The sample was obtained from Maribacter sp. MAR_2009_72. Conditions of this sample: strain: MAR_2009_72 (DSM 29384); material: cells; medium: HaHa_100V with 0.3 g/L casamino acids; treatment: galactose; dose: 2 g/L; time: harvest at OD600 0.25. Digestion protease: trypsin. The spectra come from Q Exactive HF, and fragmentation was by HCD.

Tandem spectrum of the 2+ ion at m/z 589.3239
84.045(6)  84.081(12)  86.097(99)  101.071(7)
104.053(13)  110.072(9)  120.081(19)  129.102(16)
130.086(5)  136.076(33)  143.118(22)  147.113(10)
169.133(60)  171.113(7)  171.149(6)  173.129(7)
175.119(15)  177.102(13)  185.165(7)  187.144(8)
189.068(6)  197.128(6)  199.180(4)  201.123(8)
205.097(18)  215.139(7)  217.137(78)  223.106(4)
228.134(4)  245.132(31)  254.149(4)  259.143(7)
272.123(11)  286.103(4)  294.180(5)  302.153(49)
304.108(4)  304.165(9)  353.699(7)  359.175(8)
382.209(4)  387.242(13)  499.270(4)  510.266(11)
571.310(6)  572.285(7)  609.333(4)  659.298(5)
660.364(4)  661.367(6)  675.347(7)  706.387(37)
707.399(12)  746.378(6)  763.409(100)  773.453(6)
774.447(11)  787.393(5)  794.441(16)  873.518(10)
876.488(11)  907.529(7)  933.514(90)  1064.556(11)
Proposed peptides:
1. IMGIGPVYATR | 99%
PTMs: none; Calculated mass: 1176.6325 Da; Error: +0.6 ppm; Intensity explained: 69%; Source protein: Beta-ketoadipyl-CoA thiolase (pcaF, A0A223V9N6); Observed mass: 1176.633 Da; Order not fixed by the main ion series: Y8-T10
Ions assigned: 175.119 = y1; 510.266 = y4; 609.333 = y5; 706.387 = y6; 353.699 = y6(2+); 763.409 = y7; 382.209 = y7(2+); 876.488 = y8; 933.514 = y9; 1064.556 = y10; 245.132 = b2; 302.153 = b3; 259.143 = y2-NH3; 746.378 = y7-NH3; 217.137 = a2; 143.118 = int GI-CO; 169.133 = int PV-CO; 171.113 = int GI; 189.068 = int MG; 197.128 = int PV; 228.134 = int GIG; 254.149 = int GPV; 359.175 = int MGIG; 86.097 = imm L/I; 104.053 = imm M; 136.076 = imm Y